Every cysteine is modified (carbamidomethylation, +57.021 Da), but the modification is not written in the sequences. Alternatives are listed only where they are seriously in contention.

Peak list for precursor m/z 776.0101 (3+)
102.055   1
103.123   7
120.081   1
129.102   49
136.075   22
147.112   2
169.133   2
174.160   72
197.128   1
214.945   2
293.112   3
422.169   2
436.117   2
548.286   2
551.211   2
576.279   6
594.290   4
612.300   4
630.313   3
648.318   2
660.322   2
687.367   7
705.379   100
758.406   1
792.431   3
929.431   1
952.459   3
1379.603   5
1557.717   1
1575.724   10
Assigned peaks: [(102.055, "immonium E"), (120.081, "immonium F"), (129.102, "y1-H2O"), (136.075, "immonium Y"), (147.112, "y1"), (422.169, "b3"), (551.211, "b4"), (660.322, "y6-H2O"), (929.431, "y8"), (1379.603, "y12"), (1557.717, "y14-H2O"), (1575.724, "y14")]
Top candidate: [Gln->pyro-Glu]-QFYEAEPVSTDFHNTEEATK
Confidence: high
Calculated monoisotopic mass: 2325.0073 Da
Precursor error: +0.5 ppm
Explained intensity: 31%
Cleavages seen: 6 of 19
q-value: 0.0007
Measured neutral mass: 2325.008 Da

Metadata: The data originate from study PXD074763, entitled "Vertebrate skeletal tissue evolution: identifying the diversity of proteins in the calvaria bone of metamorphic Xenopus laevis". Material from Xenopus laevis was analysed. Sample conditions: material: calvaria bone (frontoparietal); time: stage NF60 (metamorphic tadpole). Protein digestion was performed with trypsin. Tandem mass spectra were obtained on Q Exactive HF-X. Processing: isotope clusters collapsed and converted to charge 1; other peaks left as measured.